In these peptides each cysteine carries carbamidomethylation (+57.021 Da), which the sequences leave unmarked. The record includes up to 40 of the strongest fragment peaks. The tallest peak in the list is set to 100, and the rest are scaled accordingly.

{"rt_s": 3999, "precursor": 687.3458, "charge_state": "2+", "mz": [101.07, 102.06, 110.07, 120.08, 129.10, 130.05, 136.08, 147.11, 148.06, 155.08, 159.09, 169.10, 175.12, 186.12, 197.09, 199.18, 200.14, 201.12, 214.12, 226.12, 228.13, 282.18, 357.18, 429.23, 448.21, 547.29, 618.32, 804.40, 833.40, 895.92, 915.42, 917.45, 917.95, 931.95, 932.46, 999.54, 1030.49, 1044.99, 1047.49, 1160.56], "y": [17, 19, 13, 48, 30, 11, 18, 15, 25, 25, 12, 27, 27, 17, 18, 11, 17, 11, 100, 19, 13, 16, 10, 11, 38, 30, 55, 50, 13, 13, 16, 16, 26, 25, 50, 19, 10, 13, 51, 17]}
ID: VNIDQWAVGSER (secure)
Modified residues: none; Monoisotopic mass: 1372.6735 Da; Explained intensity: 54%; Bond coverage: 8 of 11; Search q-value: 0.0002; Source protein: RRM domain-containing protein (AXG93_4324s1470, A0A176W012); Neutral mass: 1372.677 Da
Annotation:
- y1, 175.12
- y4, 448.21
- y5, 547.29
- y6, 618.32
- y7, 804.40
- y8, 932.46
- y9, 1047.49
- b2, 214.12
- b2-NH3, 197.09
- a2, 186.12
- int. NI-CO, 200.14
- int. NI, 228.13
- int. IDQ, 357.18
- Q immonium, 101.07
- E immonium, 102.06
- W immonium, 159.09

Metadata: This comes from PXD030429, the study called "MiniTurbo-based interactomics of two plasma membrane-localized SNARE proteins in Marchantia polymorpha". Sample species: Marchantia polymorpha. The study sets up miniTurbo-based proximity biotin labelling in the liverwort Marchantia polymorpha, using the plasma membrane SNARE proteins MpSYP12A and MpSYP13B as baits. Streptavidin pulldowns are compared with a Myc co-immunoprecipitation approach to identify candidate interactors of each SNARE. Digestion protease: trypsin. Tandem mass spectra were obtained on Q Exactive by means of HCD fragmentation.